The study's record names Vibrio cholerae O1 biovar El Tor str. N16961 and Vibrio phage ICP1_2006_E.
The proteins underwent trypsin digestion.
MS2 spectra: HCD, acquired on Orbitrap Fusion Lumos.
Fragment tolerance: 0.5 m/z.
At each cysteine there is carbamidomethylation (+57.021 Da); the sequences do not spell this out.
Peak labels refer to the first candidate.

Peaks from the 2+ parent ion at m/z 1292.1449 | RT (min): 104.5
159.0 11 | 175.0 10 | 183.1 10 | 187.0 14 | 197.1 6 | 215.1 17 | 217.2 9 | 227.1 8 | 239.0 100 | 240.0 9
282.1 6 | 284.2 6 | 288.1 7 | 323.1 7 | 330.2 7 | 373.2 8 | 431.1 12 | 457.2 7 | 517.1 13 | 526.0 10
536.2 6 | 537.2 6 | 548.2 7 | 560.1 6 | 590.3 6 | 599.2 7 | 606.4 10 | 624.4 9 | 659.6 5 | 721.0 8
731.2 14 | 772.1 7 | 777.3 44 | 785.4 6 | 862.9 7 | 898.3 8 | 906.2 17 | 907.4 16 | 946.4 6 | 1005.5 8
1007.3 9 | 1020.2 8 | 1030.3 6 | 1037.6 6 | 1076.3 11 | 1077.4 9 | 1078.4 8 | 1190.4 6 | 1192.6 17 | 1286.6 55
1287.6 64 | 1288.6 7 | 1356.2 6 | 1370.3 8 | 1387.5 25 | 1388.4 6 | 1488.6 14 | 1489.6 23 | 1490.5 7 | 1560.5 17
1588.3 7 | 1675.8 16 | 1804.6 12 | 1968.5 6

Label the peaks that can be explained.
175.0 → y1
373.2 → y3
517.1 → y5
777.3 → y7
906.2 → y8
1005.5 → y9
1076.3 → y10
1286.6 → y12
1387.5 → y13
1488.6 → y14
215.1 → b2
330.2 → b3
431.1 → b4
197.1 → b2-H2O
599.2 → b5-H2O
1489.6 → b13-H2O
1560.5 → b14-H2O
187.0 → a2
159.0 → imm W
1388.4 → y13 iso1

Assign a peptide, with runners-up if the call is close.
TIDTWYEDATTPIAVEPYGSVVR 99%

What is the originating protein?
Uncharacterized protein (TUST1-10_00440, A0ACD6B8J4, Vibrio phage), residues 235 to 257.

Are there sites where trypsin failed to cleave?
None were missed.

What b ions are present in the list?
b2, b3 and b4.

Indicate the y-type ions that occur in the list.
y1, y3, y5, y7, y8, y9, y10, y12, y13 and y14.